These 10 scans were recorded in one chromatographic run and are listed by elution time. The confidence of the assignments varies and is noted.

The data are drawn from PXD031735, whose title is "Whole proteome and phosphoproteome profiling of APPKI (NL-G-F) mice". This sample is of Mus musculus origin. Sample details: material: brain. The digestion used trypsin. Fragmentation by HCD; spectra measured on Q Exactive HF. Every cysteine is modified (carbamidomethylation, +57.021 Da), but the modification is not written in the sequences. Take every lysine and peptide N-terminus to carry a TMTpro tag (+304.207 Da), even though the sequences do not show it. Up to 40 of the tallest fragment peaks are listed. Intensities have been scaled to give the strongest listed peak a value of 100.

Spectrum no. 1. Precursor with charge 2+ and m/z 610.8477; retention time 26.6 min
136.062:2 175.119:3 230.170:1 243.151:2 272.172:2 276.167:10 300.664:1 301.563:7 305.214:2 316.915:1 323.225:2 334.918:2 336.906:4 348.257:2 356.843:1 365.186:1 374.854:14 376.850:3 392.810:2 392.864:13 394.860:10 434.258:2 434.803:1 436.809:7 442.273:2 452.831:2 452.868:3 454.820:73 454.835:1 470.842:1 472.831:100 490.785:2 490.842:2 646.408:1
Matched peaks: {"175.119": "y1", "276.167": "y2", "434.258": "b1", "646.408": "b3", "305.214": "whole tag"}
Matches: {"EVISPDTR": "45%"}

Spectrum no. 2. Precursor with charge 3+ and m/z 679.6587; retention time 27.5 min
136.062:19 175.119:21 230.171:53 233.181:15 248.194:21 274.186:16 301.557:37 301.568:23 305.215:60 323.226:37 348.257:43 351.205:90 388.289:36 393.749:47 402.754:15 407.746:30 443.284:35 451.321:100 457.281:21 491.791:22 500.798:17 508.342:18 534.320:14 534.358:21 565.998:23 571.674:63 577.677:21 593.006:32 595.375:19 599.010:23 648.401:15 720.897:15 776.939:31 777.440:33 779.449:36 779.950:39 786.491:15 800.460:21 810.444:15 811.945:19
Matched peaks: -
Matches: none found

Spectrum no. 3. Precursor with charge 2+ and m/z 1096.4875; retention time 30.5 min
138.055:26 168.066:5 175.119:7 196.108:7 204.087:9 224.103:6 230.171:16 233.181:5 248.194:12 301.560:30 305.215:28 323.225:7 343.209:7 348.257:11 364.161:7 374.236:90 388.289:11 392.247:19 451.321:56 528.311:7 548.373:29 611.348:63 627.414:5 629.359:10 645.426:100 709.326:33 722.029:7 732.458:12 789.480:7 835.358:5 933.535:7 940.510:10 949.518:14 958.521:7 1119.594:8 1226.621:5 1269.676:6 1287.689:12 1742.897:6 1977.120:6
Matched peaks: -
Matches: no reliable match

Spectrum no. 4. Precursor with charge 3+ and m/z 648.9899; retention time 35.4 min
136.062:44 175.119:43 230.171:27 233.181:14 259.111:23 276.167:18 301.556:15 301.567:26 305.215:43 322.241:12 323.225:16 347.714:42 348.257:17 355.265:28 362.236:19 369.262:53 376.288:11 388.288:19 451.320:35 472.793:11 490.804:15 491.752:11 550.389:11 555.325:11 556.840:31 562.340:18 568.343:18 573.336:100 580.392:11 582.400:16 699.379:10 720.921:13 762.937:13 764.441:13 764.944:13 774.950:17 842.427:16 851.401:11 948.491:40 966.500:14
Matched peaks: {"175.119": "y1", "276.167": "y2", "573.336": "y5", "369.262": "b1 2+", "555.325": "y5-H2O", "699.379": "y7-H3PO4", "305.215": "whole tag"}
Matches: {"KPS[Phospho]M[Oxidation]GS[Phospho]PSLTR": "80%"}

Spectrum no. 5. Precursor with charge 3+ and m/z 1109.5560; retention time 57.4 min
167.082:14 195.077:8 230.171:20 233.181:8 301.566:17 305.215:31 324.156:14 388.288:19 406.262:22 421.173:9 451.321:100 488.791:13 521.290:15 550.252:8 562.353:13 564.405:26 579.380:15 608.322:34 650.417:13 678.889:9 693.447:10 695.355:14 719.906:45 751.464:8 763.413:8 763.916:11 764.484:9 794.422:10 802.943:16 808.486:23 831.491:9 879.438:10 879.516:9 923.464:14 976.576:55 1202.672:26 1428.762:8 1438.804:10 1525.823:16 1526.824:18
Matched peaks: -
Matches: none found

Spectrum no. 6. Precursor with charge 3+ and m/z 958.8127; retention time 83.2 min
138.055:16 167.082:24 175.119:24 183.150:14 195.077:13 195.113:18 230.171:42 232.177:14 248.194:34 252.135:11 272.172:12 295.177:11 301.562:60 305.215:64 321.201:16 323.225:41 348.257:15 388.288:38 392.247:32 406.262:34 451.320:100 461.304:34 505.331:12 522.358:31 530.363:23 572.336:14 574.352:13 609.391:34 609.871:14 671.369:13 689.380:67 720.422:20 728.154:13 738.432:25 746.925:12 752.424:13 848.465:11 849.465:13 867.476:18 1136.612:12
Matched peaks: {"451.320": "y1", "522.358": "y2", "609.391": "y3", "406.262": "b1", "505.331": "b2", "305.215": "whole tag"}
Matches: {"TVDPDGS[Phospho]WM[Oxidation]KDAGSNSAK": "60%", "TVDPDGSWM[Oxidation]KDAGS[Phospho]NSAK": "15%"}

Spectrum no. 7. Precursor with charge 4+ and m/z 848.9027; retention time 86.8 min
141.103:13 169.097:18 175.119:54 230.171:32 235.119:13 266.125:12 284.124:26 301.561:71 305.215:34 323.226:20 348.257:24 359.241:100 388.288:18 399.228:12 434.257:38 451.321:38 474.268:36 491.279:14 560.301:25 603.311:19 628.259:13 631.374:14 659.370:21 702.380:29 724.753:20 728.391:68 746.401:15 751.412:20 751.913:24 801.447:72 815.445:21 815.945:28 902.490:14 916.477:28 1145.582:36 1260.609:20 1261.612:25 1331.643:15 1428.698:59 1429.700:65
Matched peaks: -
Matches: unidentified

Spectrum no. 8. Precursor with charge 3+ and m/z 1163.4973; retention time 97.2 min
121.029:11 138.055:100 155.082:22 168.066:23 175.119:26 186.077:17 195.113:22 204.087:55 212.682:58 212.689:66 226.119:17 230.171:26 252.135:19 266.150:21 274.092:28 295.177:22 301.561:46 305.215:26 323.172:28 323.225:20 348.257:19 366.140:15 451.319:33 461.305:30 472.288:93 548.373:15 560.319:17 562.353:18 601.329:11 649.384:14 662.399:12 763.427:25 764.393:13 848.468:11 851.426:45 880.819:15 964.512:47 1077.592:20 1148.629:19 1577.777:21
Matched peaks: -
Matches: no reliable match

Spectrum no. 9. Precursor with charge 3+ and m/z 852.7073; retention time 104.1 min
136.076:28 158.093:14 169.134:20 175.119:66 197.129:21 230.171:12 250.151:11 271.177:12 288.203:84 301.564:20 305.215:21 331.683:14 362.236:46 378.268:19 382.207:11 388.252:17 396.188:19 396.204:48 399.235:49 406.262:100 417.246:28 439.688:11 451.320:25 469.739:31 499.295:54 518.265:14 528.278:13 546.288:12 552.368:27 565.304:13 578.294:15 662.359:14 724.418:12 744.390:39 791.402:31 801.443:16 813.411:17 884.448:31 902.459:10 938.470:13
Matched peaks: -
Matches: unassigned

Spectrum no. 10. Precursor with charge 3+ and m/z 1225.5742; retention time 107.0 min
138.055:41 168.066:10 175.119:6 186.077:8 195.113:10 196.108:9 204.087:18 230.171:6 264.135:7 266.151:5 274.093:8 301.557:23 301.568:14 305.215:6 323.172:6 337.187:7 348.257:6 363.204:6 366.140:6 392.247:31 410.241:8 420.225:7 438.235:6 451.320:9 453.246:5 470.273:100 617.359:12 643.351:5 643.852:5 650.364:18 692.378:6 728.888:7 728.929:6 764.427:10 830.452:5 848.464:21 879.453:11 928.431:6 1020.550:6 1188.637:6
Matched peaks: -
Matches: no reliable match